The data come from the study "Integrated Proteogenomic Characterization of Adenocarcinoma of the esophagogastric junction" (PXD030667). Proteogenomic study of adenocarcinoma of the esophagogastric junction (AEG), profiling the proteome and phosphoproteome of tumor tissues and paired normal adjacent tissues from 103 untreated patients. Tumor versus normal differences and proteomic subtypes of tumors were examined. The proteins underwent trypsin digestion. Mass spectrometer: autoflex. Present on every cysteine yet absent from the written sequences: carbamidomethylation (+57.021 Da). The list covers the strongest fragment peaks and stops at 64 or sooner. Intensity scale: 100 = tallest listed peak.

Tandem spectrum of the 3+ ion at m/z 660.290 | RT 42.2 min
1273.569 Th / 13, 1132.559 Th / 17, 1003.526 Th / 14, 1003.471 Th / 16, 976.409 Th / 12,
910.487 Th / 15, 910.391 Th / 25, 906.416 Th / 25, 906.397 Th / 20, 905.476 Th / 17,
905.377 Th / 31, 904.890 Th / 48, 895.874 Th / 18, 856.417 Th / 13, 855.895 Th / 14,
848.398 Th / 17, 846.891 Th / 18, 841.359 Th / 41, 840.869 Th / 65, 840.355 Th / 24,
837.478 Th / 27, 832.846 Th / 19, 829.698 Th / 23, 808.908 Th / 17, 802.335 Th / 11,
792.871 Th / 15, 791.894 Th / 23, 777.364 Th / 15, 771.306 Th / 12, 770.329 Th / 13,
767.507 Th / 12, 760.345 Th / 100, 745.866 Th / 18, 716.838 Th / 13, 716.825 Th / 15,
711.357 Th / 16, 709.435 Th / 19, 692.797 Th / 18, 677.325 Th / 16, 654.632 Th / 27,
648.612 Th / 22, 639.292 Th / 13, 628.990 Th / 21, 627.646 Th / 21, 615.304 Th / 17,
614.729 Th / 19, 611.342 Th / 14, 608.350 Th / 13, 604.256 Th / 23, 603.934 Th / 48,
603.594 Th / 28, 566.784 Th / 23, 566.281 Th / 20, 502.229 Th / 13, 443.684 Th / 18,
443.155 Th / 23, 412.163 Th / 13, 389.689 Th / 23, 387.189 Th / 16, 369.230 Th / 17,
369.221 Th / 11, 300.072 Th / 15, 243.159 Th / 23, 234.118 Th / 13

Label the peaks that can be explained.
369.22,y3
502.23,y9++
566.28,y10++
566.78,y10++ M+1
603.59,y15+++
608.35,y6-H3PO4
627.65,p-H3PO4+++
654.63,p-NH3+++
711.36,y13-H3PO4++
716.84,y12++
760.35,y13++
777.36,y7
840.36,y14++
855.90,y15-H3PO4++
895.87,y15-H2O++
904.89,y15++
905.48,y9-H3PO4
906.42,y8
976.41,b8
1003.47,y9
1273.57,b11

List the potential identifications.
#1 GLECSDWKPEAGLS(+79.97)PPR: 0.99